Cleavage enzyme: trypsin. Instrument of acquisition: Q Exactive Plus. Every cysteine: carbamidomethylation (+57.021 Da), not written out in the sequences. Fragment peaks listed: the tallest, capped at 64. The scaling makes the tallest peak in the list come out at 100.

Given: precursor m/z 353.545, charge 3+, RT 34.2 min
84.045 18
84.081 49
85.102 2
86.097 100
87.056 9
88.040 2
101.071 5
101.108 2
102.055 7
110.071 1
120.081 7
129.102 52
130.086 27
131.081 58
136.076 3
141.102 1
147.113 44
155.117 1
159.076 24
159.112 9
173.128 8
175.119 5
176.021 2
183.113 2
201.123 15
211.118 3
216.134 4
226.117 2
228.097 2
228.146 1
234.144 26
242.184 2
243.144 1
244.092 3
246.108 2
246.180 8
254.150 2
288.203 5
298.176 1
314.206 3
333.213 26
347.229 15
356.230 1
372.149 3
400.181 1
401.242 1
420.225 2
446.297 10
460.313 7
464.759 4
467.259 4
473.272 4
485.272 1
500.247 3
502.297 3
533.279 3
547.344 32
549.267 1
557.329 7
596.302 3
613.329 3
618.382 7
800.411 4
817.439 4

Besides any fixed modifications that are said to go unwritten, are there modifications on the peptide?
Negative.

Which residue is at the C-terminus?
Lysine, K.

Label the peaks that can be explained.
y1 +K (147.11), y2 +V (246.18), y3 +S (333.21), y4 +I (446.30), y7 +NEQ (817.44), y8^2+ +K (473.27), b2 +LK (242.18), b3 +N (356.23), b4 +E (485.27), b5 +Q (613.33), y1-H2O (129.10), y1-NH3 (130.09), y5-NH3 (557.33), y7-NH3 (800.41), y8-NH3^2+ (464.76), b4-H2O (467.26), b5-NH3 (596.30), NEQ internal (372.15), KNEQ internal (500.25), immonium E-H2O (84.05), immonium K-NH3 (84.08), immonium L/I (86.10), immonium N (87.06), immonium Q (101.07), immonium K (101.11), immonium E (102.06)

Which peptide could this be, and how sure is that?
LKNEQISVK
P(correct): 0.99
Alternative assignments: -

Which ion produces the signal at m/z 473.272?
The ion observed at m/z 473.272 is y8^2+. It represents the last 8 residues (KNEQISVK), charge 2+.

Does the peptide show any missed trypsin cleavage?
Yes; the enzyme missed 1, after K2.

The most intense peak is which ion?
Ion: immonium L/I. m/z: 86.097. Corresponds to the immonium ion of leucine or isoleucine.

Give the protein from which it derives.
60S ribosomal protein L21, putative (PBANKA_1018600, A0A509AMY2), residues 122 to 130.